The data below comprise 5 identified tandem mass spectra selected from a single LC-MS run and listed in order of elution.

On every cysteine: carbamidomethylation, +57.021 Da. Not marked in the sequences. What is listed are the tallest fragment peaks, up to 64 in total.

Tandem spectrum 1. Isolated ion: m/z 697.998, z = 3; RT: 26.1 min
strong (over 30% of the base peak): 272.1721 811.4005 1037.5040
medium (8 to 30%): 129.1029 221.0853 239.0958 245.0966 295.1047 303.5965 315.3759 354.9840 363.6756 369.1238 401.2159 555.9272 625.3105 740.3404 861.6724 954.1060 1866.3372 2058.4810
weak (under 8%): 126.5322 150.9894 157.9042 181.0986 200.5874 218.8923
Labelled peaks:
* 272.1721 = y2+ +PR
* 401.2159 = y3+ +E
* 625.3105 = y5+ +SH
* 740.3404 = y6+ +D
* 1037.5040 = y9+ +PTV
* 811.4005 = b8+
* 245.0966 = PM(+15.99) internal
Peptide candidates:
1. AGPAKEQEPM(+15.99)PTVDSHEPR, probability 90%

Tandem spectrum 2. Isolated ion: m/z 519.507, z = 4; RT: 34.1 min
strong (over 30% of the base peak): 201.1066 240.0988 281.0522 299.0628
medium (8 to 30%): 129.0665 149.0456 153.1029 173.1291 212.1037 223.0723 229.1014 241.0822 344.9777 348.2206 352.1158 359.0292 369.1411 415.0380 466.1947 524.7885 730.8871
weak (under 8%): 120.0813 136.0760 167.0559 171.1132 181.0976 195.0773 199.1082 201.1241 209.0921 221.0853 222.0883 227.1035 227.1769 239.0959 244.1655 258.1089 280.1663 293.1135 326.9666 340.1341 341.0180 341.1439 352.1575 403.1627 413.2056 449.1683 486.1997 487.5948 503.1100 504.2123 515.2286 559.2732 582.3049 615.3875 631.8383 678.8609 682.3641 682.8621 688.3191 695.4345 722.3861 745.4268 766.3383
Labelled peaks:
* 695.4345 = y6+
* 348.2206 = y6++
* 524.7885 = y9++ +SHE
* 582.3049 = y10++ +D
* 631.8383 = y11++ +V
* 682.3641 = y12++ +T
* 730.8871 = y13++ +P
* 487.5948 = y13+++
* 258.1089 = b2+ +EQ
* 240.0988 = b2-H2O+
* 241.0822 = b2-NH3+
* 369.1411 = b3-H2O+
* 466.1947 = b4-H2O+
* 413.2056 = PTVD internal
* 682.8621 = y12++ M+1
Peptide candidates:
1. EQEPMPTVDSHEPRLGPR, probability 90%

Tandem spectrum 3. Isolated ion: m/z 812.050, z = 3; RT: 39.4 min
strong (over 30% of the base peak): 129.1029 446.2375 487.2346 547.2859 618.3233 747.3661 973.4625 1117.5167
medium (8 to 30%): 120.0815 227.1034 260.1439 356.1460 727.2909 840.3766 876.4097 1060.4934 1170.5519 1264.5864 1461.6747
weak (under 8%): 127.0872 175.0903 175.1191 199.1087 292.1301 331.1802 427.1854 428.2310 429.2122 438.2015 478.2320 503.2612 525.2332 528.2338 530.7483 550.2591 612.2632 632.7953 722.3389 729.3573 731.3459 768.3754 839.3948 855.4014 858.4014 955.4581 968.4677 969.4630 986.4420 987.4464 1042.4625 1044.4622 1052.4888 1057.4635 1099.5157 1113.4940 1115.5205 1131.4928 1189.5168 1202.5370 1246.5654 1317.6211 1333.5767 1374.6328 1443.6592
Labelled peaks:
* 175.1191 = y1+ +R
* 446.2375 = y4+ +PSS
* 547.2859 = y5+ +T
* 618.3233 = y6+ +A
* 747.3661 = y7+ +E
* 876.4097 = y8+ +E
* 973.4625 = y9+ +P
* 487.2346 = y9++
* 1060.4934 = y10+ +S
* 530.7483 = y10++
* 1117.5167 = y11+ +G
* 1264.5864 = y12+ +F
* 632.7953 = y12++
* 1052.4888 = y21++
* 331.1802 = b3+ +AMK
* 428.2310 = b4+ +P
* 768.3754 = b8+
* 855.4014 = b9+ +S
* 1057.4635 = b11+ +SN(+0.98)
* 1170.5519 = b12+ +L
* 1317.6211 = b13+ +F
* 1374.6328 = b14+ +G
* 1461.6747 = b15+ +S
* 731.3459 = b15++
* 429.2122 = y4-NH3+
* 729.3573 = y7-H2O+
* 858.4014 = y8-H2O+
* 955.4581 = y9-H2O+
* 478.2320 = y9-H2O++
* 1099.5157 = y11-H2O+
* 550.2591 = y11-H2O++
* 1246.5654 = y12-H2O+
* 1443.6592 = b15-H2O+
* 722.3389 = b15-H2O++
* 986.4420 = b20-NH3++
* 175.0903 = a2+
* 199.1087 = TP internal
* 227.1034 = PE internal
* 260.1439 = MK internal
* 292.1301 = FGS internal
* 356.1460 = PEE internal
* 427.1854 = PEEA internal
* 438.2015 = PPGGE internal
* 525.2332 = PPGGES internal
* 528.2338 = PEEAT internal
* 120.0815 = Imm-F
Peptide candidates:
1. AMKPPGGESSN(+0.98)LFGSPEEATPSSR, probability 99%

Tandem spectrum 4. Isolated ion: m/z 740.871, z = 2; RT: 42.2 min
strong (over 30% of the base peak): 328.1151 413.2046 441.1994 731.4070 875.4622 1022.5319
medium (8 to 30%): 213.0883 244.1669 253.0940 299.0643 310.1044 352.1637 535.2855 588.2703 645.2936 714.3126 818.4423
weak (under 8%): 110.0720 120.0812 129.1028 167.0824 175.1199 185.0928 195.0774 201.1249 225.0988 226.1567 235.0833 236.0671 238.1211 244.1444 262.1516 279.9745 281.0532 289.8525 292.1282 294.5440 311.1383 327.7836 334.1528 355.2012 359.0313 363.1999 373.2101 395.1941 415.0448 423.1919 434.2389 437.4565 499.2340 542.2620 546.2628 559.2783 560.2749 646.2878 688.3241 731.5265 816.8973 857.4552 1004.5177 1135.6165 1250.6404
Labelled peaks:
* 175.1199 = y1+ +R
* 262.1516 = y2+ +S
* 363.1999 = y3+ +T
* 434.2389 = y4+ +A
* 535.2855 = y5+ +T
* 731.4070 = y7+ +PV
* 818.4423 = y8+ +S
* 875.4622 = y9+ +G
* 1022.5319 = y10+ +F
* 1135.6165 = y11+ +I
* 1250.6404 = y12+ +D
* 244.1444 = y2-H2O+
* 857.4552 = y9-H2O+
* 1004.5177 = y10-H2O+
* 213.0883 = b2-H2O+
* 328.1151 = b3-H2O+
* 441.1994 = b4-H2O+
* 588.2703 = b5-H2O+
* 645.2936 = b6-H2O+
* 167.0824 = SP-H2O internal
* 185.0928 = SP internal
* 201.1249 = VT internal
* 292.1282 = FGS internal
* 373.2101 = VTAT internal
* 120.0812 = Imm-F
Peptide candidates:
1. (+42.01)-TSDIFGSPVTATSR, probability 99%

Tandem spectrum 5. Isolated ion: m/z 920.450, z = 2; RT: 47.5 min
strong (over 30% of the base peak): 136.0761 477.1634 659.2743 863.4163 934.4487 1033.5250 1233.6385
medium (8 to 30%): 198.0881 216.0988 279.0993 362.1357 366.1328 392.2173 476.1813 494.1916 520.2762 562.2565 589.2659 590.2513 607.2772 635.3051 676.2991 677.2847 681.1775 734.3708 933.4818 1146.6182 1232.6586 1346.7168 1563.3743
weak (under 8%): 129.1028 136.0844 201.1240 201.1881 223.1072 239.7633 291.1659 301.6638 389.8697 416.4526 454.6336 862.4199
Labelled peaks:
* 291.1659 = y3+ +GSK
* 392.2173 = y4+ +T
* 520.2762 = y5+ +Q
* 635.3051 = y6+ +D
* 734.3708 = y7+ +V
* 863.4163 = y8+ +Q(+0.98)
* 934.4487 = y9+ +A
* 1033.5250 = y10+ +V
* 1146.6182 = y11+ +I
* 1233.6385 = y12+ +S
* 1346.7168 = y13+ +I
* 216.0988 = b2+ +QS
* 494.1916 = b4+ +YD
* 607.2772 = b5+ +I
* 129.1028 = y1-H2O+
* 198.0881 = b2-H2O+
* 362.1357 = b3-NH3+
* 476.1813 = b4-H2O+
* 477.1634 = b4-NH3+
* 589.2659 = b5-H2O+
* 590.2513 = b5-NH3+
* 676.2991 = b6-H2O+
* 677.2847 = b6-NH3+
* 201.1240 = IS internal
* 279.0993 = YD internal
* 366.1328 = SYD internal
* 136.0761 = Imm-Y
Peptide candidates:
1. QSYDISIVAQ(+0.98)VDQTGSK, probability 99%

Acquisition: The sample was sourced from Homo sapiens. Proteins were cut into peptides with trypsin. Dissociation method: HCD.